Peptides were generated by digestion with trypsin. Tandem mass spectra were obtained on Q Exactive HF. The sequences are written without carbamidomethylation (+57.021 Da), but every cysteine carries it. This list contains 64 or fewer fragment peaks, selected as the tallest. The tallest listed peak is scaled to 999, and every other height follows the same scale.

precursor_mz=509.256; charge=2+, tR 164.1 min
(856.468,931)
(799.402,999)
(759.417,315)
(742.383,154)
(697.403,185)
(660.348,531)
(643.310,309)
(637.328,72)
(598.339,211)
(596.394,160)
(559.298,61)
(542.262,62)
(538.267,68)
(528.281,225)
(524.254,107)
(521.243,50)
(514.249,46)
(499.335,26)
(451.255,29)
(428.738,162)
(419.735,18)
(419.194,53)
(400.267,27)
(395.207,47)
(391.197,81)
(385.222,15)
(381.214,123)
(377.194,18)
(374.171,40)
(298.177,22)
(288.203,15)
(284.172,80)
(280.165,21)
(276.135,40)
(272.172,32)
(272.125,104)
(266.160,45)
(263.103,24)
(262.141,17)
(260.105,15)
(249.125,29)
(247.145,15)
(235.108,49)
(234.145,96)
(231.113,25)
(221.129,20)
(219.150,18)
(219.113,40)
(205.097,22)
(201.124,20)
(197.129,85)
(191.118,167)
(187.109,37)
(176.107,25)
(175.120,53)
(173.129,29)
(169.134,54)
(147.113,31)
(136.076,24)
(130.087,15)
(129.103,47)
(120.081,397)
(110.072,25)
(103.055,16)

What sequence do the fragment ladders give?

Precursor neutral mass is 1016.497 Da (m/z 509.256, charge state 2+).

In the y series, reading runs from the C-terminus and begins at water plus a proton (19.018):
y1 147.113: +128.095 = K
y2 234.145: +87.032 = S
y3 381.214: +147.069 = F
y4 528.281: +147.067 = F
y5 643.310: +115.029 = D
y6 742.383: +99.073 = V
y7 799.402: +57.019 = G
Last y ion to whole peptide (MH+): 218.10 = tentatively A + F, order unknown

We read the b series from the N-terminus, starting from a proton (1.007):
b2 219.113: +218.106 = tentatively A + F, order unknown
b3 276.135: +57.022 = G

What the steps support is <218.106>GVDFFSK; they leave the rest open.

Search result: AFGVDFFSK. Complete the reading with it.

AF accounts for the 218.106 gap (calc. 218.106).
Its calculated mass is 1016.497 Da, and the precursor gives 1016.497.

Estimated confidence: 99%
Peak identities:
  120.081 imm(F)
  129.103 y1-H2O
  130.087 y1-NH3
  147.113 y1
  191.118 a2
  219.113 b2
  234.145 y2
  272.125 int. GVD
  276.135 b3
  381.214 y3
  391.197 y7-H2O^2
  419.194 int. FGVD
  528.281 y4
  643.310 y5
  742.383 y6
  799.402 y7